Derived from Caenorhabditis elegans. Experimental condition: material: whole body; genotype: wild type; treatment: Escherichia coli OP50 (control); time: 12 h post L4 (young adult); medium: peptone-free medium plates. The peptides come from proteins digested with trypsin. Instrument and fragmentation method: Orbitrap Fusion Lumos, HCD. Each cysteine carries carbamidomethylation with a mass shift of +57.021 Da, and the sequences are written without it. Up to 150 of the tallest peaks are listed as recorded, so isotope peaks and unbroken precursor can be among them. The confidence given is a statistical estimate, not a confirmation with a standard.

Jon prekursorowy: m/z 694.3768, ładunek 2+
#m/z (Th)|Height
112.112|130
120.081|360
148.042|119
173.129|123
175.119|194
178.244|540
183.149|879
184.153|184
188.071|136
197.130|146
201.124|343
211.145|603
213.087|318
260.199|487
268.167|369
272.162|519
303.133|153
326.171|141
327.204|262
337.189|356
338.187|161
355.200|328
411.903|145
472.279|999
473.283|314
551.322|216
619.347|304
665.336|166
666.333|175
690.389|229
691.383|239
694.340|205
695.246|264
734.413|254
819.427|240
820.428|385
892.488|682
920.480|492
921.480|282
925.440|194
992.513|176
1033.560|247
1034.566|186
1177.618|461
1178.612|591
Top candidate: (+26.02)-LAGSLTEAFPDLK
Chance of being right: 85%
Modified residues: an acetaldehyde adduct on the N-terminus
Precursor mass error: -0.3 ppm
Intensity explained: 66%
Bonds covered: 9 of 12
Precursor neutral mass: 1386.739 Da
Order not shown by the fragments: L1-A2, P10-D11, L12-K13
Ions assigned:
a1+: 112.112
imm F: 120.081
int(SL-CO): 173.129
a2+: 183.149
a2+ isotope: 184.153
int(SL): 201.124
b2+: 211.145
int(PD): 213.087
y2+: 260.199
b3+: 268.167
int(PDL): 326.171
a4+: 327.204
b4-H2O+: 337.189
b4+: 355.200
y4+: 472.279
y4+ isotope: 473.283
b6-H2O+: 551.322
y5+: 619.347
y6+: 690.389
y7+: 819.427
y8+: 920.480
y8+ isotope: 921.480
y9+: 1033.560
y9+ isotope: 1034.566
y11+: 1177.618
y11+ isotope: 1178.612